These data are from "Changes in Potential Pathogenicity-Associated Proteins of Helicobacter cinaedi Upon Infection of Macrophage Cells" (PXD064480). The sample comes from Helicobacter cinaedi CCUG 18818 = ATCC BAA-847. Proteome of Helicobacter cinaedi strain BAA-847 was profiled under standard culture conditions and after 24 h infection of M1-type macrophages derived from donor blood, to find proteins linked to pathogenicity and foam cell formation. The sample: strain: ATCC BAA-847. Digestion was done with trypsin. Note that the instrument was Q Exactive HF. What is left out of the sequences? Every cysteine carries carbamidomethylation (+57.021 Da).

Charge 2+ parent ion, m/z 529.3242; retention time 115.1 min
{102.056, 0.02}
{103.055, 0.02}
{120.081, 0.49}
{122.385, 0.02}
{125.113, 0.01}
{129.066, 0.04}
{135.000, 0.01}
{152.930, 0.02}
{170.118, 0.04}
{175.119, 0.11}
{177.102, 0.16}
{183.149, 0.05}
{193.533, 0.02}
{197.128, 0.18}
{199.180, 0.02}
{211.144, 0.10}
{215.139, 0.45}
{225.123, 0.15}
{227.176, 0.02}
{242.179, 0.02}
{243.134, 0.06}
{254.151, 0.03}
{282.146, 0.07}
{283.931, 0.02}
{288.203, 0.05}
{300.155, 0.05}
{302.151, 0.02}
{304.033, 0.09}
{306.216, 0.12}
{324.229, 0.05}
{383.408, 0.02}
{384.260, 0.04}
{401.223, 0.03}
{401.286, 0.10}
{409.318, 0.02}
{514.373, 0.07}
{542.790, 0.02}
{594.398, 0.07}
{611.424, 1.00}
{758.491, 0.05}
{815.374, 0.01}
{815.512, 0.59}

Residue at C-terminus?
Arginine, R.

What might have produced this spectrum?
1. EIGFPLIIR (99%)

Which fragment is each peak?
175.119: y1
288.203: y2
401.286: y3
514.373: y4
611.424: y5
306.216: y5^2
758.491: y6
815.512: y7
243.134: b2
300.155: b3
384.260: y3-NH3
594.398: y5-NH3
225.123: b2-H2O
282.146: b3-H2O
102.056: a1
215.139: a2
183.149: internal PL-CO
199.180: internal LI-CO
211.144: internal PL
227.176: internal LI
302.151: internal GFP
324.229: internal PLI
120.081: Imm-F

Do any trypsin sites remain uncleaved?
There are none.